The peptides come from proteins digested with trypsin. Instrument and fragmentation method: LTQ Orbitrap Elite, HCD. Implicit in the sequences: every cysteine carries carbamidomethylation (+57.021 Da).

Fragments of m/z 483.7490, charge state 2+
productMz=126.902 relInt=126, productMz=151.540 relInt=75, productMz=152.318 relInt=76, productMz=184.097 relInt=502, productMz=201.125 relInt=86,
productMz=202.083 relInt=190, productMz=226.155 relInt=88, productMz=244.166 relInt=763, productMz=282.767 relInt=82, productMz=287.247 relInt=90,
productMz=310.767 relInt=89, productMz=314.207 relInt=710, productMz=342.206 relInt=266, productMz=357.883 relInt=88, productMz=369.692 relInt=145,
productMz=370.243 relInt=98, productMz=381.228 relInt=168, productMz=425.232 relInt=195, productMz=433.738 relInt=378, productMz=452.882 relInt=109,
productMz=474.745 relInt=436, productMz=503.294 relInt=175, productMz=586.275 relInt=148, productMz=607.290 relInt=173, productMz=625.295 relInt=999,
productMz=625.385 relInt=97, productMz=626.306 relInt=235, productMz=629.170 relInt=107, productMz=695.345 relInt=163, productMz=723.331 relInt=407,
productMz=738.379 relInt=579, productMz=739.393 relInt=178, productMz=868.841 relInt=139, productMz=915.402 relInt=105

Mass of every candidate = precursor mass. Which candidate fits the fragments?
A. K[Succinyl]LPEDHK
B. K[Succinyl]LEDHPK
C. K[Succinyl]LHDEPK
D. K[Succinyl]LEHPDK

B, namely K[Succinyl]LEDHPK. b and y ions matched in the spectrum: 4 for A, 8 for B, 6 for C and 4 for D.

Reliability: strong, 95%
Fragment assignments:
a1	201.13
y2-H2O	226.16
y2	244.17
a2	314.21
b2	342.21
y6++	369.69
y3	381.23
parent-H2O++	474.75
b4	586.28
y5-H2O	607.29
y5	625.30
b5	723.33
y6	738.38